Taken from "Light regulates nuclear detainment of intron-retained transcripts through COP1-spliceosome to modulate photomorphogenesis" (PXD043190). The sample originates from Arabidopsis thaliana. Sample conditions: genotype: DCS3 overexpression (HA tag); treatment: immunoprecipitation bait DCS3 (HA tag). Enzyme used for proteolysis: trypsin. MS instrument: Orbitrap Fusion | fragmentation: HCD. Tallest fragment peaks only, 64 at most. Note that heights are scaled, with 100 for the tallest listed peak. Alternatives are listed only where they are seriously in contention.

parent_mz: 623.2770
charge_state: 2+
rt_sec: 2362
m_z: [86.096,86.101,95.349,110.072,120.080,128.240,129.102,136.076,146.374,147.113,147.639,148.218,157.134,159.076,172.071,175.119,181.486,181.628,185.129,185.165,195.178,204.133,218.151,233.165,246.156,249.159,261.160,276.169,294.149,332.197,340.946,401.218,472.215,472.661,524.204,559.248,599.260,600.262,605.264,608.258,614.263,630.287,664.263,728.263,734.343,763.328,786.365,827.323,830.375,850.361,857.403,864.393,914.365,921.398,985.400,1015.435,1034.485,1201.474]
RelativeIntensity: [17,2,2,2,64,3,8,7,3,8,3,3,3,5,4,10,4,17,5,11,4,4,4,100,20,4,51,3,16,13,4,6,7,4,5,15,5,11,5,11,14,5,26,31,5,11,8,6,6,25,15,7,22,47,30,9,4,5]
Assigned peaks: 147.113 y(1) +K; 294.149 y(2) +M[+15.9949]; 524.204 y(4) +DD; 728.263 y(6) +GM[+15.9949]; 827.323 y(7) +V; 914.365 y(8) +S; 985.400 y(9) +A; 261.160 b(2) +FL; 332.197 b(3) +A; 129.102 y(1)-H2O; 664.263 y(6)-CH4SO; 763.328 y(7)-CH4SO; 850.361 y(8)-CH4SO; 921.398 y(9)-CH4SO; 1034.485 y(10)-CH4SO; 401.218 b(4)-H2O; 233.165 a(2); 157.134 int. LA-CO; 159.076 int. AS; 185.129 int. LA; 86.096 imm. L/I; 120.080 imm. F
Proposed peptides:
  FLASVGM[+15.9949]DDM[+15.9949]K, probability 99%
Mods: oxidation on M7 and oxidation on M10 | Mass error: -1.8 ppm | Bonds covered: 7 of 10 | From protein: Glycolipid transfer protein 1 (GLTP1, O22797) | Location: 190-200 | Organism: Arabidopsis thaliana | Measured neutral mass: 1244.539 Da | Residues the ladder does not order: F1-L2, G6-M7